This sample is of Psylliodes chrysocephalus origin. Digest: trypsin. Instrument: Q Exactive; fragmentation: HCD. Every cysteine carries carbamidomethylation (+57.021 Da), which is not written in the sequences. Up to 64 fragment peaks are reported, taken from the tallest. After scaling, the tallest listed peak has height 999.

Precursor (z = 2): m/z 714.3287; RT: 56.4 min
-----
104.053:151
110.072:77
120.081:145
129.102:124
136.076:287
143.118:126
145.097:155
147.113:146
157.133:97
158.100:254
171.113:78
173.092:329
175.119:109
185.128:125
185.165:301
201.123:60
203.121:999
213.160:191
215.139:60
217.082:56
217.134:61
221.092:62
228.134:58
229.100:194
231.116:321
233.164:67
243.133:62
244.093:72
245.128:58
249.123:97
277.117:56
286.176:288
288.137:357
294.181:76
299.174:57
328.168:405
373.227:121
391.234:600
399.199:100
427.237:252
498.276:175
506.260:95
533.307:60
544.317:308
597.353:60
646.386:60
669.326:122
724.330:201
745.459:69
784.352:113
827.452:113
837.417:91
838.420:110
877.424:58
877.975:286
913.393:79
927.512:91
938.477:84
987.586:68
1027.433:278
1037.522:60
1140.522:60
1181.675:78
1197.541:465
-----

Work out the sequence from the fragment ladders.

For the precursor at m/z 714.3287 in charge state 2+, the neutral mass is 1426.643 Da.

Reading from the C-terminal end, the y series starts at water plus a proton (19.018):
y1 147.113: +128.095 = K
y2 294.181: +147.068 = F
y3 391.234: +97.053 = P
y4 506.260: +115.026 = D
y5 669.326: +163.066 = Y
y6 784.352: +115.026 = D
y7 913.393: +129.041 = E
y8 1027.433: +114.040 = N
y9 1140.522: +113.089 = L/I
y10 1197.541: +57.019 = G
Going from the last y ion to the whole peptide (MH+): 230.11 = a gap (could be E + T, or M + V, in either order)

b ladder (N-terminus first), start = proton (1.007):
b2 231.116: +230.109 = a gap (could be E + T, or M + V, in either order)
b3 288.137: +57.021 = G

Sequence with mass gaps: (230.109 Da)GLNEDYDPFK. L = Leu or Ile.

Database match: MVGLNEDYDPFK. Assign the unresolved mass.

Gap 230.109 -> MV (230.109)
Calculated mass 1426.644 Da; observed 1426.643 Da.

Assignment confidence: 99%
Peak labels:
  147.11 y1
  294.18 y2
  391.23 y3
  506.26 y4
  669.33 y5
  784.35 y6
  913.39 y7
  1027.43 y8
  1140.52 y9
  1197.54 y10
  231.12 b2
  288.14 b3
  129.10 y1-H2O
  203.12 a2
  143.12 GL-CO internal
  171.11 GL internal
  217.13 PF-CO internal
  228.13 LN internal
  244.09 NE internal
  245.13 PF internal
  104.05 Imm-M
  120.08 Imm-F
  136.08 Imm-Y